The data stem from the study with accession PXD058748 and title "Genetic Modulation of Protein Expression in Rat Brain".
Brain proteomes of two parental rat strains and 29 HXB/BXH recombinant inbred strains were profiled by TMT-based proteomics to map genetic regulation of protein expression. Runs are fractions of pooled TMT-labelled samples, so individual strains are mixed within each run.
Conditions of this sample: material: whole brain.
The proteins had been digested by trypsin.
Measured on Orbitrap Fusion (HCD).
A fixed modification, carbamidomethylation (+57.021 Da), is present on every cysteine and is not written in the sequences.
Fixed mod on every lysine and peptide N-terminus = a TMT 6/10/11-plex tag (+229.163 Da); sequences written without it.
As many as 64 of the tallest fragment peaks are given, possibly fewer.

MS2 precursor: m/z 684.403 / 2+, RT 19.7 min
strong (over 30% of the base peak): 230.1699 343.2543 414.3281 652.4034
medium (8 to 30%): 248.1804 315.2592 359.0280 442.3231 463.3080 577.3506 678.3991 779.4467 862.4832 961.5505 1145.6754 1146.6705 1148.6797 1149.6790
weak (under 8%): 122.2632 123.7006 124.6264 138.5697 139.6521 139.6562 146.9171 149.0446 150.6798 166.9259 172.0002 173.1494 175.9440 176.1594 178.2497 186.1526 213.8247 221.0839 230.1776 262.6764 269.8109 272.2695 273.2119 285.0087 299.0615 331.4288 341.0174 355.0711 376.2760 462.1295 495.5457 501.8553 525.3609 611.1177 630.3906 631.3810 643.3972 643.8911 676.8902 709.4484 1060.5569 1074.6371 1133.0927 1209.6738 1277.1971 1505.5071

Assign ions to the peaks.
{"prec-CH4SO++": 652.40, "whole tag": 230.17, "a2+": 414.33, "b1+": 343.25, "a1+": 315.26, "y4+": 678.40, "y7-CH4SO+": 961.55, "b2+": 442.32, "y6-CH4SO+": 862.48, "y3+": 577.35, "y2+": 463.31, "y5+": 779.45, "b3-CH4SO+": 525.36, "y1+": 376.28}

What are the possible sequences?
LVM[Oxidation]TTNSK (high)

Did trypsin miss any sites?
No, none.

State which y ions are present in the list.
y1, y2, y3, y4 and y5.

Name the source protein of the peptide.
Similar to RIKEN cDNA 9330182L06 (Predicted), isoform CRA_a (Elapor2, A6K224), residues 961 to 968.

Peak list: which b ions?
b1 and b2.